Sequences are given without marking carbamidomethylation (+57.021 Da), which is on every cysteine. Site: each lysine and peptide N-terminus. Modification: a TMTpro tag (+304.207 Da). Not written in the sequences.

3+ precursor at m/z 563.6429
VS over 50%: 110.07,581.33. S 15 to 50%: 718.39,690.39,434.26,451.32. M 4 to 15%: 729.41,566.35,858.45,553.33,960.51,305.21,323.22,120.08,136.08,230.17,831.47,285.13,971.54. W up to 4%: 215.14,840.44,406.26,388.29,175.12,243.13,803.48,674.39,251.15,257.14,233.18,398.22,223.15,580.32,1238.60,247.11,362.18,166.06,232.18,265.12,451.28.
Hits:
1. EFHLEYDK - 0.99
Modifications: only the fixed ones
Chemical formula: C66[13C]14H119N13[15N]4O22
Monoisotopic mass: 1687.9067 Da
Intensity explained: 93%
Protein: CCR4-NOT transcription complex subunit 2 (CNOT2, Q9NZN8)
Taxon: Homo sapiens
Neutral mass: 1687.907 Da
Order taken from the database: none
Assigned peaks:
  110.07 immonium H
  120.08 immonium F
  136.08 immonium Y
  215.14 internal LE-CO
  223.15 internal HL-CO
  243.13 internal LE
  251.15 internal HL
  257.14 internal FH-CO
  285.13 internal FH
  305.21 tag ion
  398.22 internal FHL
  406.26 a1
  434.26 b1
  451.32 y1
  553.33 a2
  566.35 y2
  581.33 b2
  690.39 a3
  718.39 b3
  729.41 y3
  803.48 a4
  831.47 b4
  840.44 y4-H2O
  858.45 y4
  960.51 b5
  971.54 y5
  1238.60 b7

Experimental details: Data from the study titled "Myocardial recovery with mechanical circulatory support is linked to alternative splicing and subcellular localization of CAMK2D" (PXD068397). Derived from Homo sapiens. The peptides come from proteins digested with trypsin. Instrument: Q Exactive HF-X. Processing: isotope clusters collapsed and converted to charge 1; other peaks left as measured.